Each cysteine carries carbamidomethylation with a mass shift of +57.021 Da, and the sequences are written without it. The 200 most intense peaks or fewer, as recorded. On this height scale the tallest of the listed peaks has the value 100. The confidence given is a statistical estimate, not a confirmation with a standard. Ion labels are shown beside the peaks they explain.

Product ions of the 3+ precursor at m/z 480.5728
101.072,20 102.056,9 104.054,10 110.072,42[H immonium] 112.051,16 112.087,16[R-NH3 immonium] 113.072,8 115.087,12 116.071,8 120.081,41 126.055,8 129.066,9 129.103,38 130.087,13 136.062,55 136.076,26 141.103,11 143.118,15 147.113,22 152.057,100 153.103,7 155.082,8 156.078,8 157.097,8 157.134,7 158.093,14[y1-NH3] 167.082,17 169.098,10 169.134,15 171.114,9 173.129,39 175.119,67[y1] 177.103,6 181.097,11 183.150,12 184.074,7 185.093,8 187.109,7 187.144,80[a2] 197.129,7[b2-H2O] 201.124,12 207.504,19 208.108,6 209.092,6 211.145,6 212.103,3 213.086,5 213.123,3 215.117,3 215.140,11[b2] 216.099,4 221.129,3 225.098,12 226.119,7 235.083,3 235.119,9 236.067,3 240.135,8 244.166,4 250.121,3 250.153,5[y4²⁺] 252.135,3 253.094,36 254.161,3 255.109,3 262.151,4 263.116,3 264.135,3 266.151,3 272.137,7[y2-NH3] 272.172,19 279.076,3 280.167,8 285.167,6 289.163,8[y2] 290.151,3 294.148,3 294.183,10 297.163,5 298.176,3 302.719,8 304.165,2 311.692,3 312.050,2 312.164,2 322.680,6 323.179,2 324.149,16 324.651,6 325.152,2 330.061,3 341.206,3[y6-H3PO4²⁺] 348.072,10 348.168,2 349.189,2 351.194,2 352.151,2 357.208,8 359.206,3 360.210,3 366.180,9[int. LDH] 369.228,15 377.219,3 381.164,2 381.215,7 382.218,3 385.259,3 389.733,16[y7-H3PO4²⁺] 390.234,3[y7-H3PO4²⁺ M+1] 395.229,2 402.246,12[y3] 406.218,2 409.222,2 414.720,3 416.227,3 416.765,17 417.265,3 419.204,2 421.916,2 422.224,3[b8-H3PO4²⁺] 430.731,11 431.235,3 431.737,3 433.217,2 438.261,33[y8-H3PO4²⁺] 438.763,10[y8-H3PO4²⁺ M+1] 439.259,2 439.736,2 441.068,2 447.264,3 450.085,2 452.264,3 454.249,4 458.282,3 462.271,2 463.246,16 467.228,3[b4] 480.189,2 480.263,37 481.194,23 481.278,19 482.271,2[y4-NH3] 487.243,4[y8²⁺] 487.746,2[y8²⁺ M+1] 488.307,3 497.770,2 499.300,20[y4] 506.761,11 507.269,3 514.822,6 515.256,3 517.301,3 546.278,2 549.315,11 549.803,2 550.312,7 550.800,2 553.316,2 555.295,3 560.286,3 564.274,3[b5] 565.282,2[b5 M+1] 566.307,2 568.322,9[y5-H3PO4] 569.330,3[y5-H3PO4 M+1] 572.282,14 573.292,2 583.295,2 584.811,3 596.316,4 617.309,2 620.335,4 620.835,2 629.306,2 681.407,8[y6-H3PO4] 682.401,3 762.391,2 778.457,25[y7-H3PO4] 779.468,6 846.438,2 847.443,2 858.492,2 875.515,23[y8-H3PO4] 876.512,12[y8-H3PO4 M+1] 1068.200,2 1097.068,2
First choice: TLDHPPIS[Phospho]PINR (almost certain)
Formula: C60H99N18O21P
Calculated mass: 1438.6970 Da
Mass error: -0.3 ppm
Explained intensity: 27%
Backbone bonds with an ion: 7 of 11
Source protein: Sporulation protein RMD8 (NCU08370, Q7SGP5)
Location: 300-311

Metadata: The biological material was derived from Neurospora crassa. Proteins were proteolysed with trypsin. Mass spectrometer: Q Exactive.